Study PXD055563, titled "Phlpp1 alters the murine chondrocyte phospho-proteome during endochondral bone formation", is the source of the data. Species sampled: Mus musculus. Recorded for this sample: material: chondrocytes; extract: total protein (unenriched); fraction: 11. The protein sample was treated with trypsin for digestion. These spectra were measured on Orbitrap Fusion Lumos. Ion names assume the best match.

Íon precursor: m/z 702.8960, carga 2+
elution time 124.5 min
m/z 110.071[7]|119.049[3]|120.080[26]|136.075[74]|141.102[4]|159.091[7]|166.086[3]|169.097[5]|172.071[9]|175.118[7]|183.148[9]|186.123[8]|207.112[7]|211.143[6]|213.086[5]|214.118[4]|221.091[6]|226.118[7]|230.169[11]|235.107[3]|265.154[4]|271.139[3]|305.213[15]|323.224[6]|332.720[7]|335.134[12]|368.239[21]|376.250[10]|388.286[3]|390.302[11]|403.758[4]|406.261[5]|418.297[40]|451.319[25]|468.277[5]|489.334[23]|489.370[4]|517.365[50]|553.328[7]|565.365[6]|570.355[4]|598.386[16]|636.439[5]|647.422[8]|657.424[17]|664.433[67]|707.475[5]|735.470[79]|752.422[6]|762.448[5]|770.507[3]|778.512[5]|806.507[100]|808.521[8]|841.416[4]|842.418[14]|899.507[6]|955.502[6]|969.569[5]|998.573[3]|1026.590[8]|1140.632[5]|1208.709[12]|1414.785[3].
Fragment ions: {"y1": 166.086, "y2": 265.154, "b1": 418.297, "b2": 517.365, "b3": 664.433, "b4": 735.470, "b5": 806.507, "b6": 969.569, "b7": 1026.590, "b8": 1140.632, "a1": 390.302, "a2": 489.370, "a3": 636.439, "a4": 707.475, "a5": 778.512, "internal-GN": 172.071, "internal-NV-CO": 186.123, "internal-AY-CO": 207.112, "internal-NV": 214.118, "internal-YG": 221.091, "internal-AY": 235.107, "internal-GNV": 271.139, "internal-YGN": 335.134, "imm(F)": 120.080, "imm(Y)": 136.075, "tag ion": 305.213}
Top hit: (tmtpro)-LVFAAYGNVF (prob. 0.99)
Chemical formula: C63[13C]7H102N12[15N]2O16 | Precursor error: +0.0 ppm | Backbone bonds with an ion: 9 of 9 | Cleavage: one end was not made by the enzyme | Order taken from the database: none